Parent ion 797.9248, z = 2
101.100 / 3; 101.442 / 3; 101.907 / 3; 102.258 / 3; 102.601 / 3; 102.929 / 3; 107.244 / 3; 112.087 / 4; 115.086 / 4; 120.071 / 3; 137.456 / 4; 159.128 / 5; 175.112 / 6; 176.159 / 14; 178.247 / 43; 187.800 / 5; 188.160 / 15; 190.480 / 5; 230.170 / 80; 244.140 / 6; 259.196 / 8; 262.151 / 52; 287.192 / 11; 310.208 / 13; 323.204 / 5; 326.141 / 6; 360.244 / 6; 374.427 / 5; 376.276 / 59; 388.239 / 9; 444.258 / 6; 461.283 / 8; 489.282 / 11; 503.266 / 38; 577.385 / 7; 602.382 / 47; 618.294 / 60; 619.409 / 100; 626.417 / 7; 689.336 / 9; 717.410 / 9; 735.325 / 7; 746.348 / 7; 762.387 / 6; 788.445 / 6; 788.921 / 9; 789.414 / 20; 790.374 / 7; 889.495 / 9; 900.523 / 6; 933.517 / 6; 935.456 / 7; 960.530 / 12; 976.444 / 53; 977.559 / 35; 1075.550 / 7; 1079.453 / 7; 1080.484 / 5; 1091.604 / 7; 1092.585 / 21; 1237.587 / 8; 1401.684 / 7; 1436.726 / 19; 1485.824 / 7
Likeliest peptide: (tmt)-GTDDATADSRK(tmt)
Conf.: confident
PTMs: a TMT 6/10/11-plex tag on the N-terminus and a TMT 6/10/11-plex tag on K11
Elemental formula: C59[13C]8H113N17[15N]2O25
Calculated mass: 1593.8364 Da
Precursor mass error: -0.9 ppm
Share of listed intensity explained: 66%
Bond coverage: 8 of 10
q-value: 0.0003
Residues whose order the peaks leave open: A7-D8, S9-R10
Ions assigned:
101.100 / 3 ?; 101.442 / 3 ?; 101.907 / 3 ?; 102.258 / 3 ?; 102.601 / 3 ?; 102.929 / 3 ?; 107.244 / 3 ?; 112.087 / 4 Imm-R-NH3; 115.086 / 4 ?; 120.071 / 3 ?; 137.456 / 4 ?; 159.128 / 5 ?; 175.112 / 6 ?; 176.159 / 14 ?; 178.247 / 43 ?; 187.800 / 5 ?; 188.160 / 15 ?; 190.480 / 5 ?; 230.170 / 80 cleaved tag; 244.140 / 6 internal SR; 259.196 / 8 a1; 262.151 / 52 ?; 287.192 / 11 b1; 310.208 / 13 ?; 323.204 / 5 ?; 326.141 / 6 ?; 360.244 / 6 a2; 374.427 / 5 ?; 376.276 / 59 y1; 388.239 / 9 b2; 444.258 / 6 ?; 461.283 / 8 ?; 489.282 / 11 y7²⁺; 503.266 / 38 b3; 577.385 / 7 ?; 602.382 / 47 y3-NH3; 618.294 / 60 b4; 619.409 / 100 y3; 626.417 / 7 ?; 689.336 / 9 b5; 717.410 / 9 y4-NH3; 735.325 / 7 ?; 746.348 / 7 ?; 762.387 / 6 a6; 788.445 / 6 y5-NH3; 788.921 / 9 precursor-H2O²⁺; 789.414 / 20 precursor-NH3²⁺; 790.374 / 7 b6; 889.495 / 9 y6-NH3; 900.523 / 6 ?; 933.517 / 6 ?; 935.456 / 7 ?; 960.530 / 12 y7-NH3; 976.444 / 53 b8; 977.559 / 35 y7; 1075.550 / 7 y8-NH3; 1079.453 / 7 ?; 1080.484 / 5 ?; 1091.604 / 7 ?; 1092.585 / 21 y8; 1237.587 / 8 ?; 1401.684 / 7 ?; 1436.726 / 19 ?; 1485.824 / 7 ?

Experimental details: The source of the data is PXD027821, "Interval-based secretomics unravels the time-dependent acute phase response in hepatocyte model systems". organism=Homo sapiens. The proteins were cleaved with trypsin. Acquired on Q Exactive.